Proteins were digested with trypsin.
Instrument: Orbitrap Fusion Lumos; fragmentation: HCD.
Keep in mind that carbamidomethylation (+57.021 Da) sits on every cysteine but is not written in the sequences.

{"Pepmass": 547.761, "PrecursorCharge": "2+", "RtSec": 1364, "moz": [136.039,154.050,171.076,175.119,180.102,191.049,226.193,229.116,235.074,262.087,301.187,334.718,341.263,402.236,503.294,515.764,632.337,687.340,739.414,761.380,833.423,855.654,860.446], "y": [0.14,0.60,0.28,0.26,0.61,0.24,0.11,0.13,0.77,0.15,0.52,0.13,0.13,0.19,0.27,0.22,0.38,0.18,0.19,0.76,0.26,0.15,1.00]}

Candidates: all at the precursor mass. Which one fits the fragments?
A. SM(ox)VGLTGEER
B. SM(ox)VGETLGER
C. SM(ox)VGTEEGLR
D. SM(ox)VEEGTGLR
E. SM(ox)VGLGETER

SM(ox)VEEGTGLR, option D. The counts of b and y ions that match are 4 for A, 4 for B, 4 for C, 6 for D and 4 for E.

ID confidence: near certain
Peaks accounted for: 171.076 [b_2-CH4SO], 175.119 [y_1], 229.116 [internal VE], 235.074 [b_2], 503.294 [y_5], 515.764 [p-CH4SO^2], 632.337 [y_6], 761.380 [y_7], 860.446 [y_8]